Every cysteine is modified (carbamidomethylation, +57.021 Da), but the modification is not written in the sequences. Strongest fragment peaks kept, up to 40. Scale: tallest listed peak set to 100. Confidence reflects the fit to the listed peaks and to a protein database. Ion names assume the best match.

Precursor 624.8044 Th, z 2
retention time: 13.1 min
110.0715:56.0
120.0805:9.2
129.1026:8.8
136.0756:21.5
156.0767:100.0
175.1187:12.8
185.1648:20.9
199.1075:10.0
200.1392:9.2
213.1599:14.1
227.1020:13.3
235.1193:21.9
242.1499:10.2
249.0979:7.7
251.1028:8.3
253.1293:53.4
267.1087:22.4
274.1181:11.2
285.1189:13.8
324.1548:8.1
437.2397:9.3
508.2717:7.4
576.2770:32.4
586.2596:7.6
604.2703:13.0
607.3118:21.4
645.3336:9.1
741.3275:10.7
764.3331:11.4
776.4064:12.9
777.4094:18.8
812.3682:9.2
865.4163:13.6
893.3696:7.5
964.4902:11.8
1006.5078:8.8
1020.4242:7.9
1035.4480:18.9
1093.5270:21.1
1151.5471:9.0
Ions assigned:
y1 156.08
y2 285.12
y5 604.27
y6 741.33
y7 812.37
y10 1151.55
y10++ 576.28
b3 324.15
b4 437.24
b5 508.27
b6 645.33
b8 865.42
b9 964.49
b10 1093.53
y2-H2O 267.11
y5-H2O 586.26
int. PE-CO 199.11
int. PE 227.10
Imm-H 110.07
Imm-Y 136.08
Likeliest peptide: PPEIAHGYVEH
Conf.: very high, 99%
Elemental formula: C57H81N15O17; Theoretical neutral mass: 1247.5935 Da; Error: +0.6 ppm; Backbone bonds with an ion: 8 of 10; Organism: Homo sapiens; Precursor neutral mass: 1247.594 Da

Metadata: Species: Homo sapiens. Experimental condition: method: Q Exactive, LC-MS/MS. Fragment ions were generated by HCD.